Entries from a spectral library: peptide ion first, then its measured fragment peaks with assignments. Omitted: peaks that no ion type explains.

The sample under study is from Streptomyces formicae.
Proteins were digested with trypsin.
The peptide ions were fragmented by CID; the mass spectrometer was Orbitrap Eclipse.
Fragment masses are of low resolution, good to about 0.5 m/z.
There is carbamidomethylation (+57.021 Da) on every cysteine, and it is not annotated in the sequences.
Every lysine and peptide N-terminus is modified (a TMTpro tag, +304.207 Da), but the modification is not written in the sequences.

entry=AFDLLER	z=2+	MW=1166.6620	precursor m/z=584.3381
(530.28,100) y4
(575.28,19) p-H2O++
(638.39,82) b3
(751.41,13) b4
(864.46,19) b5
(993.45,37) b6
Confidence: 0.95

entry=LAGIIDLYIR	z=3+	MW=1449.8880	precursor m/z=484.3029
(271.14,10) y2-NH3
(288.23,18) y2
(386.75,63) b5++
(396.71,53) y6++
(444.23,13) b6++ or y7-H2O++
(451.27,59) y3
(452.24,10) y3 iso1
(500.83,29) b7++
(546.37,33) b3
(564.34,22) y4
(582.32,20) b8++
(638.85,11) b9++
(659.45,100) b4
(660.41,20) b4 iso1
(679.35,75) y5
(680.33,22) y5 iso1
(792.45,25) y6
(793.44,9) y6 iso1
(887.54,15) b6
Confidence: 0.99